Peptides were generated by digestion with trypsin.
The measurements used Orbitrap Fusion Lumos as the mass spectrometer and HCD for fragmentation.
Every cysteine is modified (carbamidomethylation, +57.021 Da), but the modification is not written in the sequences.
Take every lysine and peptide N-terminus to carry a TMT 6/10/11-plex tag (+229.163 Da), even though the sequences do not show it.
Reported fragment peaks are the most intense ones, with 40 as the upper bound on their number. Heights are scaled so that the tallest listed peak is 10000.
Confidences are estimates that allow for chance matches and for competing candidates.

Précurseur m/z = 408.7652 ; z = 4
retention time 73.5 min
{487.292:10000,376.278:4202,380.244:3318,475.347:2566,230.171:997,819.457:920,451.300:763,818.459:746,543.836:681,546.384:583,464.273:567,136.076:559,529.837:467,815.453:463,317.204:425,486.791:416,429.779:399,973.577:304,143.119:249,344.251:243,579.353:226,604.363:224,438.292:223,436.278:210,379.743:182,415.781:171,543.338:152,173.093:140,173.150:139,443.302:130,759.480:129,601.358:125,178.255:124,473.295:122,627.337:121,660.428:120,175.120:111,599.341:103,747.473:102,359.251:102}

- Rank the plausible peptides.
  KGDVDLAVK (confident)

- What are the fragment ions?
  487.29 (b5^2+) | 376.28 (y1) | 380.24 (b3^2+) | 475.35 (y2) | 230.17 (whole tag) | 543.84 (b6^2+) | 546.38 (y3) | 429.78 (b4^2+) | 973.58 (b5) | 579.35 (b7^2+) | 759.48 (b3) | 359.25 (y1-NH3)

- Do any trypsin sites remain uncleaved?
  The number of missed sites is 1: after K1.